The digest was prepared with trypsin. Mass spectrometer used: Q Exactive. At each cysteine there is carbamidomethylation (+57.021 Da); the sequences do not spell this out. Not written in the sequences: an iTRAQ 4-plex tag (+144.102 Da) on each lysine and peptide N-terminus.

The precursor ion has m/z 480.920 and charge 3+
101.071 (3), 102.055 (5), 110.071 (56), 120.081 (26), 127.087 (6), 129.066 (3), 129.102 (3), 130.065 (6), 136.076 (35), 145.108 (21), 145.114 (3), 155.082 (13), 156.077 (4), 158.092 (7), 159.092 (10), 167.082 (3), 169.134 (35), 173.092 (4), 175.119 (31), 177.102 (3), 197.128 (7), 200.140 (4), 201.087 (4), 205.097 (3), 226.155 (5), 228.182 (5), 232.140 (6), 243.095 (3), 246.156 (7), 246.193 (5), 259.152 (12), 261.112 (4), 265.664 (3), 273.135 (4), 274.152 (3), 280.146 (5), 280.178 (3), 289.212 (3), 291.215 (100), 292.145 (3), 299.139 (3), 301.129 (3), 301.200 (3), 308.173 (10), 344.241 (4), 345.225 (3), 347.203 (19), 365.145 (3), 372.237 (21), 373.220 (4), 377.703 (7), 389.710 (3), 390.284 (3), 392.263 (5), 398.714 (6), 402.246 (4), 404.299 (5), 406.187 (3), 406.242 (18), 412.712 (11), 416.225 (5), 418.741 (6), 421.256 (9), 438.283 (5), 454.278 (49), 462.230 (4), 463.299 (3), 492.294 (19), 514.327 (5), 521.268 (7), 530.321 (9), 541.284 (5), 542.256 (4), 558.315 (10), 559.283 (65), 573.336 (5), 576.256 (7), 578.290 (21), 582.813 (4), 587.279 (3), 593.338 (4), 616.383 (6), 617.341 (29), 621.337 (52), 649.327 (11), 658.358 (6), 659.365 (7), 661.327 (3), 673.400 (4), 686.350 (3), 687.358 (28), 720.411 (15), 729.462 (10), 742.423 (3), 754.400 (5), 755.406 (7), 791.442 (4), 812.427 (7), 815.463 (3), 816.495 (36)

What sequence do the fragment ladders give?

The precursor sits at m/z 480.920 with charge 3+, so the neutral mass is 1439.738 Da.

y series, C-terminal end first, starting from the mass of water plus a proton (19.018):
y1 291.215: +272.197 = K(+144.10)
y2 454.278: +163.063 = Y
y3 617.341: +163.063 = Y
y4 754.400: +137.059 = H
Subtract the last y ion from the whole peptide (MH+): 686.35 = a gap of unknown composition

b series | from N-terminus | start H+ (1.007):
b1 259.152: +258.145 = N with the terminal +144.10
b2 372.237: +113.085 = L/I
b3 558.315: +186.078 = W
b4 687.358: +129.043 = E

Assigned peptide NLWEHYYK, theoretical mass 1439.744 Da. The masses do not tell L from I, so that choice is not read from the ladders.

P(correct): 99%
Ions assigned: y(1) = 291.215 | y(2) = 454.278 | y(3) = 617.341 | y(4) = 754.400 | y(4)++ = 377.703 | b(1) = 259.152 | b(2) = 372.237 | b(3) = 558.315 | b(4) = 687.358 | b(5)++ = 412.712 | b(3)-NH3 = 541.284 | a(2) = 344.241 | a(3) = 530.321 | a(4) = 659.365 | E immonium = 102.055 | H immonium = 110.071 | Y immonium = 136.076 | W immonium = 159.092 | cleaved tag = 145.108